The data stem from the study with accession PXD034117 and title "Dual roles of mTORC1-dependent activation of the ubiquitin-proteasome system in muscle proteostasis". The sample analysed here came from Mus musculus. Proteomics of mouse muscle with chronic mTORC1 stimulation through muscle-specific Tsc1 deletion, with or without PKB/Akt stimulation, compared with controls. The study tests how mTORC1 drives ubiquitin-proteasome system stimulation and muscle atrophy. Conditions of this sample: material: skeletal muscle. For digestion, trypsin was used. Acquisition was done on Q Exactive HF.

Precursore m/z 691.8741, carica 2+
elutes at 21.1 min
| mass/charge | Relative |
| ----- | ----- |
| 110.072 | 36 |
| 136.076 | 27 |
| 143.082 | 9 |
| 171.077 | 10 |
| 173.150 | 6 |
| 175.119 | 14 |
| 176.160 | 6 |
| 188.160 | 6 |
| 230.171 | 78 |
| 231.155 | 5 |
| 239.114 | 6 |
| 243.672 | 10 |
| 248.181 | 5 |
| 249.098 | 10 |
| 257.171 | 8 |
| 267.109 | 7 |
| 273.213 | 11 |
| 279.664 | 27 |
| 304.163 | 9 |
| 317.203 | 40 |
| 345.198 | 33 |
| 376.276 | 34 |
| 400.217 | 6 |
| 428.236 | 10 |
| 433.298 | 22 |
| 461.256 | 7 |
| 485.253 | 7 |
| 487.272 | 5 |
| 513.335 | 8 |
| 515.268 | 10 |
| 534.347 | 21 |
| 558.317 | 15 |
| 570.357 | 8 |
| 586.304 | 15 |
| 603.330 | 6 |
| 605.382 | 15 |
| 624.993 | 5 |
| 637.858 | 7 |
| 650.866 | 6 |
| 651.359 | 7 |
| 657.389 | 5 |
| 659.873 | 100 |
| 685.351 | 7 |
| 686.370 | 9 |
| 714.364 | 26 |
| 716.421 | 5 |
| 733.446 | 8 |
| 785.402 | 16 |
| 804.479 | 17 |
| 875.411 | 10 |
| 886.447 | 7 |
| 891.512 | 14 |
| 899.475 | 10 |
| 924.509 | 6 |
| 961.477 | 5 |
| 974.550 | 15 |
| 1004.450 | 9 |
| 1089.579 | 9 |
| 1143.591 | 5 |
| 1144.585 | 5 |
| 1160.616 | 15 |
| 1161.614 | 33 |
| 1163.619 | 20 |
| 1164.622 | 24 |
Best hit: [+229.1629]-DM[+15.9949]SAQATGK[+229.1629] - 99%
Modifications: a TMT 6/10/11-plex tag on the N-terminus, oxidation on M2 and a TMT 6/10/11-plex tag on K9
Error: +4.3 ppm
Bond coverage: 8 of 8
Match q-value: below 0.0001
From protein: Alanine--tRNA ligase, cytoplasmic (Aars1, Q8BGQ7)
Location: 935-943
Measured neutral mass: 1381.734 Da
Residues whose order the peaks leave open: none
Peak annotations: [(376.276, "y1"), (433.298, "y2"), (534.347, "y3"), (605.382, "y4"), (733.446, "y5"), (804.479, "y6"), (891.512, "y7"), (345.198, "b1"), (716.421, "y5-17"), (974.550, "y8-64"), (428.236, "b2-64"), (515.268, "b3-64"), (586.304, "b4-64"), (714.364, "b5-64"), (785.402, "b6-64"), (886.447, "b7-64"), (317.203, "a1"), (659.873, "p-64^2"), (230.171, "whole tag")]